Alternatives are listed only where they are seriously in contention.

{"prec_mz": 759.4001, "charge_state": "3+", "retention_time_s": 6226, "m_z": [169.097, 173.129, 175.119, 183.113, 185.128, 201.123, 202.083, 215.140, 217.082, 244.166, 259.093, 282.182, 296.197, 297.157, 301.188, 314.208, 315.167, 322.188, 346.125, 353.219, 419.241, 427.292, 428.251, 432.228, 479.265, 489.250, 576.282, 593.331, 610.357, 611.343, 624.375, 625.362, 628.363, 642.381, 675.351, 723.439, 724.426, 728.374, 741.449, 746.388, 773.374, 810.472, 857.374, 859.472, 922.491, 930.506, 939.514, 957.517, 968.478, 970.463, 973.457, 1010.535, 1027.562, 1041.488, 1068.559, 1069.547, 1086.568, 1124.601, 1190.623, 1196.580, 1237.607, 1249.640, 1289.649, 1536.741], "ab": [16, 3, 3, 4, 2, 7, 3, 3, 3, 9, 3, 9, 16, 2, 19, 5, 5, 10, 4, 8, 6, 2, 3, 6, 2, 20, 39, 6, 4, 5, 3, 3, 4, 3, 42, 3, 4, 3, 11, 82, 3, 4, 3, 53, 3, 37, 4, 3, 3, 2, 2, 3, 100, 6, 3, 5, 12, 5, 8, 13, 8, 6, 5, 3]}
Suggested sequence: VTLLSNLSEEYPAIAVSGMGPK
How sure: high
Mods: none
Formula: C101H166N24O33S
Backbone bonds with an ion: 17 of 21
Neutral mass: 2275.178 Da
Fragment annotation:
169.097 int(PA)
173.129 a2
183.113 b2-H2O
185.128 int(AI)
201.123 b2
202.083 int(SN)
215.140 int(TL)
217.082 int(SE)
244.166 y2
259.093 int(EE)
282.182 int(PAI)
296.197 b3-H2O
297.157 int(LSN-H2O)
301.188 y3
314.208 b3
315.167 int(LSN)
346.125 int(SEE)
353.219 int(PAIA)
427.292 b4
428.251 int(LLSN)
432.228 y4
489.250 y5
576.282 y6
610.357 b6-H2O
611.343 b6-NH3
628.363 b6
675.351 y7
723.439 b7-H2O
724.426 b7-NH3
728.374 y8-H2O
741.449 b7
746.388 y8
810.472 b8-H2O
859.472 y9
930.506 y10
939.514 b9-H2O
957.517 b9
1010.535 y11-NH3
1027.562 y11
1068.559 b10-H2O
1069.547 b10-NH3
1086.568 b10
1190.623 y12
1249.640 b11

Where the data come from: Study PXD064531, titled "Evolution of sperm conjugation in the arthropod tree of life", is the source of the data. Sample conditions: organism: Cuerna striata; material: spermatostyles (pooled from several males); extract: SDS-PAGE gel slice, in-gel tryptic digest; fraction: gel slice 4. The digest was prepared with trypsin. MS/MS acquired on Orbitrap Fusion Lumos.